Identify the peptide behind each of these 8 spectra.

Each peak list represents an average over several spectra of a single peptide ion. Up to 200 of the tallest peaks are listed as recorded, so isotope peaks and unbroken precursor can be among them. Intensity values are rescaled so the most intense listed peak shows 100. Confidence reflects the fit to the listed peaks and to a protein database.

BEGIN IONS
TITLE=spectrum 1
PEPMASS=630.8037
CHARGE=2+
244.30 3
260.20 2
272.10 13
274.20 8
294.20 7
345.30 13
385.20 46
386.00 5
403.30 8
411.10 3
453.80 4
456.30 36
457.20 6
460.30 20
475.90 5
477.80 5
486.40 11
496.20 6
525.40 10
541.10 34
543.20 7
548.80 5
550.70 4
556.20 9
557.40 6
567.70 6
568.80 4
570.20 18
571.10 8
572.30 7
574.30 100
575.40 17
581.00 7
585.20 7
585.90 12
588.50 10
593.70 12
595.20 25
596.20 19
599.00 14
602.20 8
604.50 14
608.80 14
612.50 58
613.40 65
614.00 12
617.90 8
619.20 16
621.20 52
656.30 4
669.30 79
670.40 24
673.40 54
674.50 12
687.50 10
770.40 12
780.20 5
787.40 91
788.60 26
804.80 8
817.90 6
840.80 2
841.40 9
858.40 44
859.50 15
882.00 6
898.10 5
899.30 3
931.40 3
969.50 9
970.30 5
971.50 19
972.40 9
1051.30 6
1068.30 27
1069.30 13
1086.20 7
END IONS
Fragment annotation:
mz,ion
274.20,y2+
345.30,y3+
460.30,y4+
574.30,y5+
673.40,y6+
787.40,y7+
858.40,y8+
971.50,y9+
486.40,y9++
403.30,b3+
656.30,y6-NH3+
770.40,y7-NH3+
841.40,y8-NH3+
272.10,b2-H2O+
385.20,b3-H2O+
570.20,b5-H2O+
669.30,b6-H2O+
969.50,b9-H2O+
571.10,b5-H2O+ iso1
575.40,y5+ iso1
670.40,b6-H2O+ iso1
674.50,y6+ iso1
788.60,y7+ iso1
859.50,y8+ iso1
972.40,y9+ iso1
Potential peptides:
1. EC[+57.0215]LANVNDAVR: 99%

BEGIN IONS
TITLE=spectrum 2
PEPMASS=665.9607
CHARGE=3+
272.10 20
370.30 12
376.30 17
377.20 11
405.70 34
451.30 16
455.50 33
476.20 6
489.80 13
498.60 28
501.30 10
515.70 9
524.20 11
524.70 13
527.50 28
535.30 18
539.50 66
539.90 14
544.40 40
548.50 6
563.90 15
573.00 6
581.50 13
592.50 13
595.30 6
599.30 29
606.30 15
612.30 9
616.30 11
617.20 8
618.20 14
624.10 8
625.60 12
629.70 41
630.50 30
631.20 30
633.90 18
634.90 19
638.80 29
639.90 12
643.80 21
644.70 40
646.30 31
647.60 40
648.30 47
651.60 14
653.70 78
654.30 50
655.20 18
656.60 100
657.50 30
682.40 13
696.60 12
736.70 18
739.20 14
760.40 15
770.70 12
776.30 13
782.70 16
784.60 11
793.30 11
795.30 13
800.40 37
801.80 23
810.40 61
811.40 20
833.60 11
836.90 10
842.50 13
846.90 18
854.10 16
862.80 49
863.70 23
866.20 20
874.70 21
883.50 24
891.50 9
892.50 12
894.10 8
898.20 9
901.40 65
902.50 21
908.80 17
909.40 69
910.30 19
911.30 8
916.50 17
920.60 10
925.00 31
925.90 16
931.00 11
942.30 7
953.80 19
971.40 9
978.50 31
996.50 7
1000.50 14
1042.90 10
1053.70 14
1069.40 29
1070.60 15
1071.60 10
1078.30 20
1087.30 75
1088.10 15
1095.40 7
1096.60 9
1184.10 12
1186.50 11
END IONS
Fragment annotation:
mz,ion
800.40,y6+
901.40,y7+
1000.50,y8+
544.40,y9++
1186.50,y10+
629.70,y11++
925.00,y16++
810.40,b7+
909.40,b8+
455.50,b8++
996.50,b9+
1095.40,b10+
548.50,b10++
793.30,b7-NH3+
539.50,b10-H2O++
811.40,b7+ iso1
902.50,y7+ iso1
910.30,b8+ iso1
Potential peptides:
1. FM[+15.9949]DSQNAVSVTM[+15.9949]EEFTK: 99%

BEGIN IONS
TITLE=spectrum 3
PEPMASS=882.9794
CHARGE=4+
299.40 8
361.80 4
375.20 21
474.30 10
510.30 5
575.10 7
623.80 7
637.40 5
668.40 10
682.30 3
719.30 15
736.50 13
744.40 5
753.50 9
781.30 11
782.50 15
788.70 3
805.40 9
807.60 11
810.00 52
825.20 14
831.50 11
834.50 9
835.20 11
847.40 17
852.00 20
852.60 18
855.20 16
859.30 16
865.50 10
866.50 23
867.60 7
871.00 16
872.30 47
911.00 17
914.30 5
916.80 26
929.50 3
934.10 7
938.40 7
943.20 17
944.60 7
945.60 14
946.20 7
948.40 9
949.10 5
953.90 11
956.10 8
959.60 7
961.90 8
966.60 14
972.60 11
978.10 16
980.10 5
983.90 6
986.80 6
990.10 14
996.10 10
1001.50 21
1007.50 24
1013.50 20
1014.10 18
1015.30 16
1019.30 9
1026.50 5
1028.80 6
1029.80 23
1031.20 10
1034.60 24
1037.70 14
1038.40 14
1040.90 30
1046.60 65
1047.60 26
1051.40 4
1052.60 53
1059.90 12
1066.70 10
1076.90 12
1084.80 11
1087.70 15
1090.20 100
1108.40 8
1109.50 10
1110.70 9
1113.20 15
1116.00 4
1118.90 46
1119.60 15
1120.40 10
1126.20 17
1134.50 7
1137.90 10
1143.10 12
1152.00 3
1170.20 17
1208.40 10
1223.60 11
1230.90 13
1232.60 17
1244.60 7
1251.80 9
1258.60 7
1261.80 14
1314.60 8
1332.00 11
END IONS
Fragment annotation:
mz,ion
375.20,y3+
474.30,y4+
719.30,y7+
866.50,y8+
1013.50,y9+
1261.80,y11+
736.50,y13++
510.30,b5+
668.40,b7+
852.60,b9+
966.60,b10+
1037.70,b11+
956.10,b20++
1029.80,b21++
1208.40,b24++
1244.60,y11-NH3+
834.50,b9-H2O+
867.60,y8+ iso1
Potential peptides:
1. ALLLVSALANAAPEAVLHGVM[+15.9949]PIFTFM[+15.9949]GSTVLSR: 98%

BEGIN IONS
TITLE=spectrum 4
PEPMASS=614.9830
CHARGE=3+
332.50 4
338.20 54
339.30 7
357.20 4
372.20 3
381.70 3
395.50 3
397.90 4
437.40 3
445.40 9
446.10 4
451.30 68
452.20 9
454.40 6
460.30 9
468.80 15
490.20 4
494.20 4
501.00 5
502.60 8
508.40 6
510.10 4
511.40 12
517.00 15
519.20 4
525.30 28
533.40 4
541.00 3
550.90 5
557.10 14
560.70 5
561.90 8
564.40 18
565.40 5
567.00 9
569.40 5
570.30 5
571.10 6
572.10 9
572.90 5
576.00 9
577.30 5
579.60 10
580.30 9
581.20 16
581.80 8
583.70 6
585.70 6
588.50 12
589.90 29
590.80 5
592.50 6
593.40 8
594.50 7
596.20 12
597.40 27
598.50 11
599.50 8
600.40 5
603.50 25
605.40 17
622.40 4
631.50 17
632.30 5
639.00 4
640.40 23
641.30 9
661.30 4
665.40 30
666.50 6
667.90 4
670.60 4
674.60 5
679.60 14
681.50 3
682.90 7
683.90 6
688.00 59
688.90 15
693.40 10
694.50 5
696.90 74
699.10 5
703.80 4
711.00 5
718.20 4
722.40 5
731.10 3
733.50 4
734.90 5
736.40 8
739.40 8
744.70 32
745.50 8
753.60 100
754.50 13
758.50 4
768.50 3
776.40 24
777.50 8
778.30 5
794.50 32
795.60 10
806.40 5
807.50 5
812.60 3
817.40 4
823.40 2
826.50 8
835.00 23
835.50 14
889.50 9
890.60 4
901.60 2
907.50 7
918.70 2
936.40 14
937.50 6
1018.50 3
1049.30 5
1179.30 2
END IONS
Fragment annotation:
mz,ion
338.20,y2+
451.30,y3+
564.40,y4+
665.40,y5+
794.50,y6+
907.50,y7+
576.00,y9++
667.90,y11++
580.30,b6+
693.40,b7+
936.40,b9+
468.80,b9++
525.30,b10++
589.90,b11++
640.40,b12++
696.90,b13++
753.60,b14++
835.00,b15++
889.50,y7-H2O+
631.50,b12-H2O++
688.00,b13-H2O++
744.70,b14-H2O++
452.20,y3+ iso1
565.40,y4+ iso1
666.50,y5+ iso1
694.50,b7+ iso1
795.60,y6+ iso1
937.50,b9+ iso1
Potential peptides:
1. AAHDNALNELETLLYR: 99%

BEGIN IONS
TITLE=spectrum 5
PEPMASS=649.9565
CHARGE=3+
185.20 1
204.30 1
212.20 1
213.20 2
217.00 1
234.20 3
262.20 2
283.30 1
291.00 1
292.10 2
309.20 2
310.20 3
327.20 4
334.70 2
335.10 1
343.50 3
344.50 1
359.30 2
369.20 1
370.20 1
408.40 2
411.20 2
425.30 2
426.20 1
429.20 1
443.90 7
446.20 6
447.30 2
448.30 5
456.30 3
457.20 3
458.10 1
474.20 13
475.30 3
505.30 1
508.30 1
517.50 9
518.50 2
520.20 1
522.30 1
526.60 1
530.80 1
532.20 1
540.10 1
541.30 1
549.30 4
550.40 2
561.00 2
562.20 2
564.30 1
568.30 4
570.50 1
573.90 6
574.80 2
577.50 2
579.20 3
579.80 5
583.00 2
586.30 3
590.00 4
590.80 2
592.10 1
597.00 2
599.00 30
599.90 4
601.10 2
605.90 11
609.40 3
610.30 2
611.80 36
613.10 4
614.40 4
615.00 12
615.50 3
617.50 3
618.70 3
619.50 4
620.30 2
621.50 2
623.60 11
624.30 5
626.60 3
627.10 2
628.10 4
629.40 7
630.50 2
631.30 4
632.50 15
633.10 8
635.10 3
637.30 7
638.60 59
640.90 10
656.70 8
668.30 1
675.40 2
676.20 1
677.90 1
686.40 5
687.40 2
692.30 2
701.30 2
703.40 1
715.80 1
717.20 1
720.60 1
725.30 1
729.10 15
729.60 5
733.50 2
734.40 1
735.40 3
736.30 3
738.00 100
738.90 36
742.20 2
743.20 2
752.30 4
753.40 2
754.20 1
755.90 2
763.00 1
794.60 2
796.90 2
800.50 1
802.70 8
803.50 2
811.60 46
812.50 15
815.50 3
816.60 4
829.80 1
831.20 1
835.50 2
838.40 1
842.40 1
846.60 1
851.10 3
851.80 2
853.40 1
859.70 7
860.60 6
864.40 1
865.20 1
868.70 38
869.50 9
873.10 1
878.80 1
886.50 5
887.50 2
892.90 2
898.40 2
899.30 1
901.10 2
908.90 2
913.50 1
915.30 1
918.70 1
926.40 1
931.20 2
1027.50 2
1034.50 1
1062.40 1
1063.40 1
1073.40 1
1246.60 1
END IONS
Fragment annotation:
mz,ion
448.30,y4+
549.30,y5+
686.40,y6+
815.50,y7+
886.50,y8+
443.90,y8++
517.50,y9++
599.00,y10++
656.70,y11++
738.00,y12++
811.60,y13++
868.70,y14++
611.80,y15+++
213.20,b2+
327.20,b3+
474.20,b4+
637.30,b5+
752.30,b6+
729.10,y12-H2O++
475.30,b4+ iso1
550.40,y5+ iso1
687.40,y6+ iso1
753.40,b6+ iso1
887.50,y8+ iso1
Potential peptides:
1. DPNFYDYFAEHTPFGK: 99%

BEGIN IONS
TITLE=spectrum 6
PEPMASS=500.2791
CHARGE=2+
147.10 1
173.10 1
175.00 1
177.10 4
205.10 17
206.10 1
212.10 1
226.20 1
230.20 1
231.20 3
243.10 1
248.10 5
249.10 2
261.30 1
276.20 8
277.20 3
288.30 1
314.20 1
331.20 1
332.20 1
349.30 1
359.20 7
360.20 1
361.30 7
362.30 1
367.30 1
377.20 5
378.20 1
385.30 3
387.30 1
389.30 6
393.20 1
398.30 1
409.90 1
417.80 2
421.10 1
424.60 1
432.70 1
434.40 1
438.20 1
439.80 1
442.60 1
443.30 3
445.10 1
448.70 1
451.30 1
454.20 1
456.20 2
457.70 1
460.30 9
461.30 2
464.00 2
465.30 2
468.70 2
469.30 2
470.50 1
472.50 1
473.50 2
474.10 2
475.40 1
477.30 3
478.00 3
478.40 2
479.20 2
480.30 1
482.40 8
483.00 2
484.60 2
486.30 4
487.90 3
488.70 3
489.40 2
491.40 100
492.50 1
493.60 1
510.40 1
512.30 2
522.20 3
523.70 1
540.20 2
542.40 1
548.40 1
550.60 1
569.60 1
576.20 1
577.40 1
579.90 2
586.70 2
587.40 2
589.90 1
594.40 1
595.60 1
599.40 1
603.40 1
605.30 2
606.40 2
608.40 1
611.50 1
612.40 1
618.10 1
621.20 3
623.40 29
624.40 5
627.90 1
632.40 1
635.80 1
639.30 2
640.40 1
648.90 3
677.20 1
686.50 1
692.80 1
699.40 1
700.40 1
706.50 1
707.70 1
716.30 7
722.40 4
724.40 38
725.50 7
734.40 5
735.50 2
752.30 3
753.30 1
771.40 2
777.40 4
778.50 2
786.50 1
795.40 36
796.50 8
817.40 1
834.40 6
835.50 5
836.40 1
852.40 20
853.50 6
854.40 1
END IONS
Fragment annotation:
mz,ion
361.30,y3+
460.30,y4+
623.40,y5+
724.40,y6+
795.40,y7+
852.40,y8+
205.10,b2+
276.20,b3+
377.20,b4+
540.20,b5+
639.30,b6+
752.30,b7+
443.30,y4-NH3+
777.40,y7-H2O+
834.40,y8-H2O+
359.20,b4-H2O+
522.20,b5-H2O+
734.40,b7-H2O+
177.10,a2+
491.40,prec-H2O++
360.20,b4-H2O+ iso1
362.30,y3+ iso1
378.20,b4+ iso1
461.30,y4+ iso1
624.40,y5+ iso1
640.40,b6+ iso1
725.50,y6+ iso1
735.50,b7-H2O+ iso1
753.30,b7+ iso1
778.50,y7-H2O+ iso1
796.50,y7+ iso1
Potential peptides:
1. FGATYVLTK: 99%

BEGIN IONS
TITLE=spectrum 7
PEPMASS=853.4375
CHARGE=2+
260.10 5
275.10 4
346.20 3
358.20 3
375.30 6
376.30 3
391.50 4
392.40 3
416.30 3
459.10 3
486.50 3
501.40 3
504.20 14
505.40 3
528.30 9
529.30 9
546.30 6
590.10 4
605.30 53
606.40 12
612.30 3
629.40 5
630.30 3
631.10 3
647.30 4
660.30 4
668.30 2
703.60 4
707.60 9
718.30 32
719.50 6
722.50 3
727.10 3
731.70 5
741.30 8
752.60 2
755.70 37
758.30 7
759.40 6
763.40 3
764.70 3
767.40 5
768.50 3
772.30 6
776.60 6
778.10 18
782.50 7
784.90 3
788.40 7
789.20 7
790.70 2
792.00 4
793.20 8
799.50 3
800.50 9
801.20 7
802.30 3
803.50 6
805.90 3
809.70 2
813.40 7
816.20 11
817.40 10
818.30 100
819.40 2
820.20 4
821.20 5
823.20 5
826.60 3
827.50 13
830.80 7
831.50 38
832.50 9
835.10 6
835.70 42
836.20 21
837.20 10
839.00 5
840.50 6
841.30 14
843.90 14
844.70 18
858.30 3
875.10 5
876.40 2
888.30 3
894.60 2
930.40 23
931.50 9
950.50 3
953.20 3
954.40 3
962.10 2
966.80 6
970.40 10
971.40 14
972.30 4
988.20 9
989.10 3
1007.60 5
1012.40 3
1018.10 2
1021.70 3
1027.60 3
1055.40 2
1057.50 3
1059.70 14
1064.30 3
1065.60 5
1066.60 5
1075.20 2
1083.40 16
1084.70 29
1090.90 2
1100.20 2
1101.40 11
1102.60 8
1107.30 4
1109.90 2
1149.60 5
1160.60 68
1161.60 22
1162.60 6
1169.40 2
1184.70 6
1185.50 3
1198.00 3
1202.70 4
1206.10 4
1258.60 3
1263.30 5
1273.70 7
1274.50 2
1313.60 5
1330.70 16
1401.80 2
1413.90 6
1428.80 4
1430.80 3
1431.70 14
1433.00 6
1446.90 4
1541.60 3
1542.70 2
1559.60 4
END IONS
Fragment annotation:
mz,ion
260.10,y2+
375.30,y3+
504.20,y4+
605.30,y5+
718.30,y6+
831.50,y7+
930.40,y8+
1059.70,y9+
1160.60,y10+
1273.70,y11+
1330.70,y12+
1431.70,y13+
275.10,b2+
647.30,b6+
1101.40,b10+
813.40,y7-H2O+
528.30,b5-H2O+
758.30,b7-H2O+
858.30,b8-NH3+
970.40,b9-H2O+
971.40,b9-NH3+
1083.40,b10-H2O+
844.70,prec-H2O++
505.40,y4+ iso1
606.40,y5+ iso1
832.50,y7+ iso1
931.50,y8+ iso1
972.30,b9-NH3+ iso1
1102.60,b10+ iso1
1161.60,y10+ iso1
1274.50,y11+ iso1
Potential peptides:
1. C[+57.0215]NTGITEVLITEDIK: 99%

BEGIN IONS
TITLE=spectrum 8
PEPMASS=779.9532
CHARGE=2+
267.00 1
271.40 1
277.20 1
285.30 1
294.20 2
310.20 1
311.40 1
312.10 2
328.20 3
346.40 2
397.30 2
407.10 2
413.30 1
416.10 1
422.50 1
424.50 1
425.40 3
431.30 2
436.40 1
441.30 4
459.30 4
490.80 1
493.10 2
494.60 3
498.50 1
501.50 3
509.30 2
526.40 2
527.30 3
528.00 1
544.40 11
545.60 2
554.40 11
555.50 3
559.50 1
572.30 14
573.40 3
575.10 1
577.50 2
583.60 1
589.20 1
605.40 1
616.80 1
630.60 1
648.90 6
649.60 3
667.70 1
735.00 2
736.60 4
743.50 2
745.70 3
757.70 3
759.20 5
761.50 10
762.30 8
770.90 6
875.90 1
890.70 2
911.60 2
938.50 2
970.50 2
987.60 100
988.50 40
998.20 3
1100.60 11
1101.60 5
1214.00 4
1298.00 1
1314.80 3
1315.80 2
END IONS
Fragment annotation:
mz,ion
501.50,y4+
761.50,y6+
987.60,y8+
1100.60,y9+
1314.80,y11+
459.30,b4+
572.30,b5+
911.60,b8+
743.50,y6-H2O+
970.50,y8-NH3+
648.90,y11-H2O++
328.20,b3-H2O+
441.30,b4-H2O+
554.40,b5-H2O+
544.40,a5+
770.90,prec-H2O++
555.50,b5-H2O+ iso1
573.40,b5+ iso1
988.50,y8+ iso1
1101.60,y9+ iso1
1315.80,y11+ iso1
Potential peptides:
1. FPTLIPELFNVLR: 99%

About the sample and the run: The sample was taken from Schizosaccharomyces pombe. Acquired with CID fragmentation. Fragment masses are of low resolution, good to about 0.5 m/z.